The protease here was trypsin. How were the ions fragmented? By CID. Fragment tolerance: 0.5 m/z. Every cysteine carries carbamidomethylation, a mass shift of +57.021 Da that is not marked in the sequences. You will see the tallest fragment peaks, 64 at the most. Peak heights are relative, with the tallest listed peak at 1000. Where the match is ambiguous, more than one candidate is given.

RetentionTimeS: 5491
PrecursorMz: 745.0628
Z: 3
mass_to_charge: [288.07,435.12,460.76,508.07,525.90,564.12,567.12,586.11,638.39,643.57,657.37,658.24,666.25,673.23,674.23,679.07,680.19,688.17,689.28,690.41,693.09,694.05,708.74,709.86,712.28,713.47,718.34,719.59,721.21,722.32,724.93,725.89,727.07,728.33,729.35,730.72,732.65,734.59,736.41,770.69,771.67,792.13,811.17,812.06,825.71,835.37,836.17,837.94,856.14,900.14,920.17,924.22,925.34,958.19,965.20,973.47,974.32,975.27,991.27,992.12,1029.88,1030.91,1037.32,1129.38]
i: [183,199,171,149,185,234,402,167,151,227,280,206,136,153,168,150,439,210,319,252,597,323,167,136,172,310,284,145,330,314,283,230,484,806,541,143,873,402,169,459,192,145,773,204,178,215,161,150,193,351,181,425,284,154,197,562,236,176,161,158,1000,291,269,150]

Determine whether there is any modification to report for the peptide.
No, none to report.

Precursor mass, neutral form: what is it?
2232.167 Da, which is the difference m/z − 1.00728 multiplied by 3.

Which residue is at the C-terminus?
R, that is, arginine.

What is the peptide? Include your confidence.
VTLAEASALTGDIAQVEEFIR (almost certain, 99%)

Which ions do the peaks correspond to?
{"b20(2+)": 1029.88, "y5": 693.09, "b19(2+)": 973.47, "b16(2+)": 770.69, "b18(2+)": 900.14, "b15(2+)": 721.21, "y5 isotope": 694.05, "y12(2+)": 689.28, "b14(2+)": 657.37, "y4": 564.12, "b17(2+)": 835.37, "y3": 435.12, "y2": 288.07, "y7(2+)": 460.76, "b12": 1129.38, "b11(2+)": 508.07}